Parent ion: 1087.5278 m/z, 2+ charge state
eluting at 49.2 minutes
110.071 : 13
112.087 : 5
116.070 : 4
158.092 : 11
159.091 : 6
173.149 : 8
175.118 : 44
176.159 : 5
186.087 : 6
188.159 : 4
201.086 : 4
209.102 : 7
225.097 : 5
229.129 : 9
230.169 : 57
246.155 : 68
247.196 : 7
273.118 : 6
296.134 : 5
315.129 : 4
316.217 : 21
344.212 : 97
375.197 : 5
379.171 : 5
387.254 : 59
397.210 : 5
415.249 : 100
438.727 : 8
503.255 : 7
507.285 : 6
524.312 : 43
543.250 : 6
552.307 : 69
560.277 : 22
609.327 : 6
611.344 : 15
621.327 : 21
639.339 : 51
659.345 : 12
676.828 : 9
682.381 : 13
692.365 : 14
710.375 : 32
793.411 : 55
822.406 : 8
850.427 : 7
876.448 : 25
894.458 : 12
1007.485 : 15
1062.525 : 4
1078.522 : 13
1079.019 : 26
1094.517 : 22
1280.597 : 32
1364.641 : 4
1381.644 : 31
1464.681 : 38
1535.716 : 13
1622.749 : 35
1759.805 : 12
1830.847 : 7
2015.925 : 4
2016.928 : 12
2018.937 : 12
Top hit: (+229.16)-NAHSAT(-18.01)TWSGQYVGGAEAR - 0.90
Mods: a TMT 6/10/11-plex tag on the N-terminus and dehydration on T6
Calculated mass: 2173.0504 Da
Mass error: -4.3 ppm
From protein: Streptavidin (P22629)
Taxon: Streptomyces avidinii
Precursor neutral mass: 2173.041 Da
Matched peaks:
m/z 110.071: imm(H)
m/z 112.087: imm(R-17)
m/z 158.092: y1-17
m/z 159.091: imm(W)
m/z 175.118: y1
m/z 186.087: internal GQ
m/z 201.086: internal AE
m/z 209.102: internal AH
m/z 225.097: internal HS
m/z 229.129: y2-17
m/z 230.169: whole tag
m/z 246.155: y2
m/z 273.118: internal SGQ
m/z 296.134: internal AHS
m/z 315.129: internal GGAE
m/z 316.217: a1
m/z 344.212: b1
m/z 375.197: y3
m/z 379.171: internal HSAT(-18.01)
m/z 387.254: a2
m/z 415.249: b2
m/z 503.255: y5
m/z 524.312: a3
m/z 543.250: y6-17
m/z 552.307: b3
m/z 560.277: y6
m/z 611.344: a4
m/z 621.327: b4-18
m/z 639.339: b4
m/z 659.345: y7
m/z 676.828: b11^2+
m/z 682.381: a5
m/z 692.365: b5-18
m/z 710.375: b5
m/z 793.411: b6
m/z 822.406: y8
m/z 876.448: b7-18
m/z 894.458: b7
m/z 1007.485: y10
m/z 1062.525: b8-18
m/z 1078.522: precursor-18^2+
m/z 1079.019: precursor-17^2+
m/z 1094.517: y11
m/z 1280.597: y12
m/z 1381.644: y13
m/z 1464.681: y14
m/z 1535.716: y15
m/z 1622.749: y16
m/z 1759.805: y17
m/z 1830.847: y18

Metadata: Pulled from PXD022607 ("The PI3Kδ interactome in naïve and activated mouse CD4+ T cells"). The analysed material came from Mus musculus. Sample conditions: material: CD4+ T cell blasts; extract: streptavidin affinity purification; mixed: p110δ-AviTag vs control pull-down, unstimulated vs TCR-stimulated. The digest was prepared with trypsin. Note that the data were acquired on Q Exactive Plus with HCD fragmentation.